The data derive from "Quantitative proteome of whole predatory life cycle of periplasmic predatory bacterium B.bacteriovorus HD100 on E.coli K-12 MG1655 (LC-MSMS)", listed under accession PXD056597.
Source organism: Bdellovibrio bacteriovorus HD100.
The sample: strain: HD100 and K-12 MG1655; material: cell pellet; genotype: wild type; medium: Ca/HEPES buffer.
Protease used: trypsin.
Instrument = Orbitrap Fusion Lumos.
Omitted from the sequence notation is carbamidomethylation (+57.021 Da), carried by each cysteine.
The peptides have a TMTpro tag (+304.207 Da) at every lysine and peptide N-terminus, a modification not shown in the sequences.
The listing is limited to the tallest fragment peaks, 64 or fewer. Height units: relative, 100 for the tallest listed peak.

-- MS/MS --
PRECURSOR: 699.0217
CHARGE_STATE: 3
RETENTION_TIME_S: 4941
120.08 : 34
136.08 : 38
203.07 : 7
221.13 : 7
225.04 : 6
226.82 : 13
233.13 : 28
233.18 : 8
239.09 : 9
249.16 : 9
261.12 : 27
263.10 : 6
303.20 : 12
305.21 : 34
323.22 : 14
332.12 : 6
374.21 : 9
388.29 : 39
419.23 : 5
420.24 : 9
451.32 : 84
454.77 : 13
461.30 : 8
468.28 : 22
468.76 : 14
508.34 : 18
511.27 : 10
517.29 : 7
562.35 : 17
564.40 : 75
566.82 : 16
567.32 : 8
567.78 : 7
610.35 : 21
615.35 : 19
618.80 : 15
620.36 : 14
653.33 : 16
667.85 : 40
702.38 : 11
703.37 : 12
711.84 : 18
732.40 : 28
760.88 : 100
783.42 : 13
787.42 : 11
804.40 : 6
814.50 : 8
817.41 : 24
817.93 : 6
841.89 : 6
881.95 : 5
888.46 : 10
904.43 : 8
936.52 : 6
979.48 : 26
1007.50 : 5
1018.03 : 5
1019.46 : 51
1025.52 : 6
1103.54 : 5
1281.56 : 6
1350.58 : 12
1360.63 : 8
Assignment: YFSDSDFDSYLK (0.99)
Mods: only the fixed ones
Formula: C85[13C]14H141N15[15N]4O30
Matched intensity: 37%
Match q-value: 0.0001
Protein match: Uncharacterized protein (Bd2443, Q6MKF1)
Position in protein: 457-468
Species: Bdellovibrio bacteriovorus
Order not fixed by the main ion series: F7-D8, S9-Y10
Peak identities:
451.32 → y1
564.40 → y2
1019.46 → b6
136.08 → Imm-Y
120.08 → Imm-F
305.21 → intact tag
817.41 → b4
468.28 → b1
615.35 → b2
1350.58 → b9-18
702.38 → b3
904.43 → b5
814.50 → y4
1281.56 → b8